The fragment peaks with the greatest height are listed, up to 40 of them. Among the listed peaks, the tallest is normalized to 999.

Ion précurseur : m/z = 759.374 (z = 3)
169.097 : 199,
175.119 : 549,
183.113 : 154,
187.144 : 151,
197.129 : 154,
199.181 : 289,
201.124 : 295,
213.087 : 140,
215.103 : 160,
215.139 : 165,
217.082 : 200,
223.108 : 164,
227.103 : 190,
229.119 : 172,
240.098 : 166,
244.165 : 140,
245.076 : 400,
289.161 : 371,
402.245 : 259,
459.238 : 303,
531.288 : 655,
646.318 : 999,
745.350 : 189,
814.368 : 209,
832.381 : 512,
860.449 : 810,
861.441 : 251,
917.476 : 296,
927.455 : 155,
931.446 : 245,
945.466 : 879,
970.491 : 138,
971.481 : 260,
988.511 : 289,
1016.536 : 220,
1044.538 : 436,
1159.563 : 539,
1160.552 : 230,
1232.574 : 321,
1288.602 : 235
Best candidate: LDGTRSDSIVDEQTLDEINR
ID confidence: 99%
Mods: none; Chemical formula: C92H154N28O39; Calculated mass: 2275.0928 Da; Explained intensity: 80%; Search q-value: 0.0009; Measured neutral mass: 2275.100 Da
Assigned peaks:
169.097 : 199 ?,
175.119 : 549 y1,
183.113 : 154 ?,
187.144 : 151 internal TL-CO,
197.129 : 154 internal TL-H2O,
199.181 : 289 ?,
201.124 : 295 a2,
213.087 : 140 ?,
215.103 : 160 internal VD,
215.139 : 165 internal TL,
217.082 : 200 internal DE-CO,
223.108 : 164 ?,
227.103 : 190 ?,
229.119 : 172 b2,
240.098 : 166 ?,
244.165 : 140 ?,
245.076 : 400 internal DE,
289.161 : 371 y2,
402.245 : 259 y3,
459.238 : 303 ?,
531.288 : 655 y4,
646.318 : 999 y5,
745.350 : 189 b7,
814.368 : 209 b8-H2O,
832.381 : 512 b8,
860.449 : 810 y7,
861.441 : 251 ?,
917.476 : 296 a9,
927.455 : 155 b9-H2O,
931.446 : 245 ?,
945.466 : 879 b9,
970.491 : 138 y8-H2O,
971.481 : 260 y8-NH3,
988.511 : 289 y8,
1016.536 : 220 a10,
1044.538 : 436 b10,
1159.563 : 539 b11,
1160.552 : 230 ?,
1232.574 : 321 y10,
1288.602 : 235 b12

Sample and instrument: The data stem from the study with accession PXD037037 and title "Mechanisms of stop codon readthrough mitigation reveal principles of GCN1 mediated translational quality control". Organisms in this study: Caenorhabditis elegans and Homo sapiens. enzyme=trypsin. For these measurements the instrument was Q Exactive HF and fragmentation was done by HCD.